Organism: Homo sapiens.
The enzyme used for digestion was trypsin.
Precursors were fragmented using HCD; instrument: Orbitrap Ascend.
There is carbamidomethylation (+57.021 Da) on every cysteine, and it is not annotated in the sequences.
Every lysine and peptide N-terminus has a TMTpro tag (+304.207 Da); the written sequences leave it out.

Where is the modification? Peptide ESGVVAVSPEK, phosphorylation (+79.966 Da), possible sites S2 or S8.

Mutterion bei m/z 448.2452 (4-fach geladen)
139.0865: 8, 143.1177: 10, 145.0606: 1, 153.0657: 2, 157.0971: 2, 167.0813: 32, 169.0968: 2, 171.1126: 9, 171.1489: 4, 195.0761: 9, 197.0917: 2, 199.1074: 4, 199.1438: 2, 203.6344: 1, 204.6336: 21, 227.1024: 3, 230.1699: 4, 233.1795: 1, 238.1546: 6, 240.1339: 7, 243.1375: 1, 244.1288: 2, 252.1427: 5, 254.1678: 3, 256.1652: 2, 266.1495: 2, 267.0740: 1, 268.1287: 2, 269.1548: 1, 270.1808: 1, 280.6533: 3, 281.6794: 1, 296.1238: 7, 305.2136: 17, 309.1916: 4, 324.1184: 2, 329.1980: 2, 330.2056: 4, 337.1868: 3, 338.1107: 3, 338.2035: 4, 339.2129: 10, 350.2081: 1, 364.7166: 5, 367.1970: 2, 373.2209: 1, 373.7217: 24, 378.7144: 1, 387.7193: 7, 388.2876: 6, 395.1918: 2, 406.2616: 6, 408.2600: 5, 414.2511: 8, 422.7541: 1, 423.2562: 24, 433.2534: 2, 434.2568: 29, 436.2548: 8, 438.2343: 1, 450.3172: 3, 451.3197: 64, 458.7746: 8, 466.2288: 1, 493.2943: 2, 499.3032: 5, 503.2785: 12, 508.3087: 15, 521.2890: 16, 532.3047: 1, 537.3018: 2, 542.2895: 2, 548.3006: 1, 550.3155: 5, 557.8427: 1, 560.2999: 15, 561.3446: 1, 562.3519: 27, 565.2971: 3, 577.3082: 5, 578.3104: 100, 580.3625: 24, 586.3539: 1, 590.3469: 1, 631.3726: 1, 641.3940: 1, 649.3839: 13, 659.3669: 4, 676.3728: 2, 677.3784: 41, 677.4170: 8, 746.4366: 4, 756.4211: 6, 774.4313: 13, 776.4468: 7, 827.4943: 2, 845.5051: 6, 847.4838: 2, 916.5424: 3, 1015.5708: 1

b2 at 521.2890, b3 at 578.3104 and b4 at 677.3784 can be matched with the modification on S8, but not with it on S2. The site is S8, and the peptide is written ESGVVAVS(+79.97)PEK.

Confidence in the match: 99%
Interpreted peaks: 451.3197 -> y1; 580.3625 -> y2; 677.4170 -> y3; 339.2129 -> y3++; 434.2568 -> b1; 521.2890 -> b2; 578.3104 -> b3; 677.3784 -> b4; 776.4468 -> b5; 847.4838 -> b6; 562.3519 -> y2-H2O; 281.6794 -> y2-H2O++; 330.2056 -> y3-H2O++; 746.4366 -> y4-H3PO4; 373.7217 -> y4-H3PO4++; 845.5051 -> y5-H3PO4; 423.2562 -> y5-H3PO4++; 916.5424 -> y6-H3PO4; 458.7746 -> y6-H3PO4++; 508.3087 -> y7-H3PO4++; 557.8427 -> y8-H3PO4++; 586.3539 -> y9-H3PO4++; 503.2785 -> b2-H2O; 560.2999 -> b3-H2O; 659.3669 -> b4-H2O; 1015.5708 -> b8-H3PO4; 406.2616 -> a1; 493.2943 -> a2; 550.3155 -> a3; 649.3839 -> a4; 143.1177 -> internal-VA-CO; 145.0606 -> internal-SG; 157.0971 -> internal-GV; 171.1126 -> internal-VA; 171.1489 -> internal-VV-CO; 199.1074 -> internal-PE-CO; 199.1438 -> internal-VV; 227.1024 -> internal-PE; 244.1288 -> internal-SGV; 256.1652 -> internal-GVV; 267.0740 -> internal-VS(+79.97); 270.1808 -> internal-VVA; 338.1107 -> internal-AVS(+79.97); 305.2136 -> intact tag